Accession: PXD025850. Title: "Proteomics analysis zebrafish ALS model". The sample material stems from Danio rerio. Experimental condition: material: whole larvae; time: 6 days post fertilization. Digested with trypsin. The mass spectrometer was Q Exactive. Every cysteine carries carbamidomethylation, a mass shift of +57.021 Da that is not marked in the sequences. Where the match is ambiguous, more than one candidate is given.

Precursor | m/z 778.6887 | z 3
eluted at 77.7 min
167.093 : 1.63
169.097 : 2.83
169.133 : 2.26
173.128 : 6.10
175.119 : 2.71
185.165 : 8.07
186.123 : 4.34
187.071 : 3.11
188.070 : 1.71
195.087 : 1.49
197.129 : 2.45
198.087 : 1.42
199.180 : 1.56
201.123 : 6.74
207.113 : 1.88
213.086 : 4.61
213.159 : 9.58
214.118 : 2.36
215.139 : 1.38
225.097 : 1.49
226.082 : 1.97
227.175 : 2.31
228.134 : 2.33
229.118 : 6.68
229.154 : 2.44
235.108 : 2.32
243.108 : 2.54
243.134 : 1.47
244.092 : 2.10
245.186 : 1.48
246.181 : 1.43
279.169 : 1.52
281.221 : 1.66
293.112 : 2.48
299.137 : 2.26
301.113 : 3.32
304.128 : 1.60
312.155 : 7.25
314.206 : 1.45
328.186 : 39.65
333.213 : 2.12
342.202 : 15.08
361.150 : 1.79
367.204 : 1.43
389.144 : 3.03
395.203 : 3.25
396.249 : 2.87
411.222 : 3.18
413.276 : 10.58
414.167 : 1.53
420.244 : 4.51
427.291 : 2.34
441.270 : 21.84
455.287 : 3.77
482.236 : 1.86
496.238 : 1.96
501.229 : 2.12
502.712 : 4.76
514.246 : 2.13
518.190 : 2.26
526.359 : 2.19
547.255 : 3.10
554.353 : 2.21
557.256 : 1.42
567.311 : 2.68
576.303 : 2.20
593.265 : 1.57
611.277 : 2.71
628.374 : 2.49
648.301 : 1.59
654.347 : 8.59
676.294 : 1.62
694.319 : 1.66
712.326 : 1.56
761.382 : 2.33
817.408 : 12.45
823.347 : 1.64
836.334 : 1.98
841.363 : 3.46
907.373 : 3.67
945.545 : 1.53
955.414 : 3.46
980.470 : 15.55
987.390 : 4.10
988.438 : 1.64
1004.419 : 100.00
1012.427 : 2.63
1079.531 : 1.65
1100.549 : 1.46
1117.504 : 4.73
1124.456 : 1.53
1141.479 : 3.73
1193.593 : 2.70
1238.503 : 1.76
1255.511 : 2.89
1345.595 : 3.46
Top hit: SLGHSETENGENVYYSFSSVK, 0.99
PTMs: none
Molecular formula: C101H148N26O38
Explained intensity: 23%
Bonds covered: 17 of 20
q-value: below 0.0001
From protein: Golgi-associated plant pathogenesis-related protein 1 (im:7150988, A0A0R4IVU8)
Taxon: Danio rerio
Observed mass: 2333.044 Da
Peak annotations: y8 = 980.470; y7 = 817.408; y6 = 654.347; b2 = 201.123; a2 = 173.128; y4 = 420.244; b11 = 1141.479; b9 = 955.414; b8 = 841.363; internal ENG = 301.113; b4 = 395.203; b12 = 1255.511; b6 = 611.277; y10 = 1193.593; y5 = 567.311; b10 = 1012.427; y2-NH3 = 229.154; y3 = 333.213; b5 = 482.236; b12-NH3 = 1238.503; b7-H2O = 694.319; y9 = 1079.531; b8-H2O = 823.347; b6-H2O = 593.265; b7 = 712.326; b11-NH3 = 1124.456; internal YYS = 414.167; y2 = 246.181
Likely co-fragmented peptide: VLDLIPACENSGNR, 2+, precursor 779.39. Ions: y1 = 175.119; b2 = 213.159; b3 = 328.186; b4 = 441.270; y5 = 547.255; b5 = 554.353; y7 = 836.334; y8 = 907.373; y9 = 1004.419; y10 = 1117.504